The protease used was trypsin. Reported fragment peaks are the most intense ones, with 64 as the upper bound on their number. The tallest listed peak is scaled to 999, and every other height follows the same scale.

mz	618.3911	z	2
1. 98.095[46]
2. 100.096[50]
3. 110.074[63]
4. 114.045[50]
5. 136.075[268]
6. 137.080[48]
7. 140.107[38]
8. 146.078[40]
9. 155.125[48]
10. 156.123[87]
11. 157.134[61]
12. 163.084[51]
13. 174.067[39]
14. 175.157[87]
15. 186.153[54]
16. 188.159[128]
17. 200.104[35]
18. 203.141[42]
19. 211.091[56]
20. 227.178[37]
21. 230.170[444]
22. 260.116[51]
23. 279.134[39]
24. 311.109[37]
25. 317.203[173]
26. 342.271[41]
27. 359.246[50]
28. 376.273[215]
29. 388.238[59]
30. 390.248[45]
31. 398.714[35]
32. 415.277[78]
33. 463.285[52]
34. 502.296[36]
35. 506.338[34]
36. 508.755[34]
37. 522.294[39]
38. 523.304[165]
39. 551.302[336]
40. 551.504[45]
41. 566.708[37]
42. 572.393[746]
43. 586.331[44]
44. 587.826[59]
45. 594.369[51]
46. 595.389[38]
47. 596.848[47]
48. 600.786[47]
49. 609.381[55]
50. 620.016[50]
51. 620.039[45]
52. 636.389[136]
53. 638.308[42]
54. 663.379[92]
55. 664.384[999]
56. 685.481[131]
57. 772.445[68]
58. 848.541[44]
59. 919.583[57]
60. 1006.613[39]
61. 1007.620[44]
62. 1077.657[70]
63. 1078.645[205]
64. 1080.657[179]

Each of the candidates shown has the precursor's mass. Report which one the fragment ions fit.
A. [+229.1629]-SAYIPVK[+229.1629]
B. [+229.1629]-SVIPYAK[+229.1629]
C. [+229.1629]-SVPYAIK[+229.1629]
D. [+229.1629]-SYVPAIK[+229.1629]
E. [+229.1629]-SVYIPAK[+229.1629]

Select A ([+229.1629]-SAYIPVK[+229.1629]). b and y ion matches: 9 for A, 3 for B, 3 for C, 3 for D and 3 for E.

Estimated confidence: high, 95%
Matched peaks:
664.384 b(4)
572.393 y(3)
230.170 intact tag
551.302 b(3)
136.075 imm(Y)
376.273 y(1)
317.203 b(1)
523.304 a(3)
636.389 a(4)
685.481 y(4)
388.238 b(2)
919.583 y(6)
609.381 parent-H2O++
359.246 y(1)-NH3
137.080 imm(Y) 13C
848.541 y(5)